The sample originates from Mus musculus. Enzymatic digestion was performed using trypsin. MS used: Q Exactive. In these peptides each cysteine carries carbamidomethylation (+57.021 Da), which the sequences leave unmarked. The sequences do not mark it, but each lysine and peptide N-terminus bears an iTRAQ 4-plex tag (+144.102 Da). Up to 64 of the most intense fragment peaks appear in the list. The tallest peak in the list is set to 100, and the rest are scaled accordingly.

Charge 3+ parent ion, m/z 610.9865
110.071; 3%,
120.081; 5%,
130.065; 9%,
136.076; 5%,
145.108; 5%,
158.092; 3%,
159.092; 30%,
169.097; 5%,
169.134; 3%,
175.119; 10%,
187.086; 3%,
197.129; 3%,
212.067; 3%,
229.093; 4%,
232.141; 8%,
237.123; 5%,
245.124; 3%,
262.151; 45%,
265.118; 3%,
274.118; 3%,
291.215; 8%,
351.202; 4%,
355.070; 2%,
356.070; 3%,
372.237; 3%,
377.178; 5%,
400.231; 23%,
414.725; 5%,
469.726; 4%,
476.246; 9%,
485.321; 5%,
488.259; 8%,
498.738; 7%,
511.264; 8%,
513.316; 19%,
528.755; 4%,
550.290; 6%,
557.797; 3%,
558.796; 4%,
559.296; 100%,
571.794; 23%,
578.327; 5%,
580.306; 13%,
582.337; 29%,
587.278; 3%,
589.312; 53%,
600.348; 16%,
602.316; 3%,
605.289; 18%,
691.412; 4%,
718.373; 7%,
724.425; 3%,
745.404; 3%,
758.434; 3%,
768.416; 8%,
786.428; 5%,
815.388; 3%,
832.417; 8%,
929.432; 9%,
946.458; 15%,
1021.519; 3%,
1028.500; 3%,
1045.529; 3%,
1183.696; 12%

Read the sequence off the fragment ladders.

Precursor m/z = 610.9865, charge = 3+, neutral mass = 1829.938 Da.

Beginning at water plus a proton (19.018), read the y ions from the C-terminus:
y1 175.119: +156.101 = R
y2 262.151: +87.032 = S
y3 377.178: +115.027 = D
y4 476.246: +99.068 = V
y5 605.289: +129.043 = E
y6 718.373: +113.084 = L/I
y7 832.417: +114.044 = N
y8 946.458: +114.041 = N
y9 1045.529: +99.071 = V
From the last y ion to the intact peptide (MH+): 785.42 = a stretch of undetermined residues

b series read N-terminus first; origin at a proton (1.007):
b1 232.141: +231.134 = S with the terminal +144.10
b3 400.231: +168.090 = possibly A + P (order not shown)
b4 513.316: +113.085 = L/I
b5 600.348: +87.032 = S
b6 786.428: +186.080 = W

Sequence with mass gaps: S[168.090 Da]LSWVNNLEVDSR. L stands for leucine or isoleucine, which have the same mass.

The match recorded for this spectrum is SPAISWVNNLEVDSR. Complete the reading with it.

Gap 168.090 -> PA (168.090)
Its calculated mass is 1829.939 Da, and the precursor gives 1829.938.

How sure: very strong
Labelled peaks: whole tag (145.11), y1-NH3 (158.09), immonium W (159.09), int. PA (169.10), y1 (175.12), int. NN (229.09), b1 (232.14), y2-NH3 (245.12), y2 (262.15), int. SW (274.12), a3 (372.24), y3 (377.18), b3 (400.23), y4 (476.25), a4 (485.32), b4 (513.32), b5-H2O (582.34), y5-H2O (587.28), b5 (600.35), y5 (605.29), y6 (718.37), a6 (758.43), b6-H2O (768.42), b6 (786.43), y7-NH3 (815.39), y7 (832.42), y8-NH3 (929.43), y8 (946.46), y9-NH3 (1028.50), y9 (1045.53)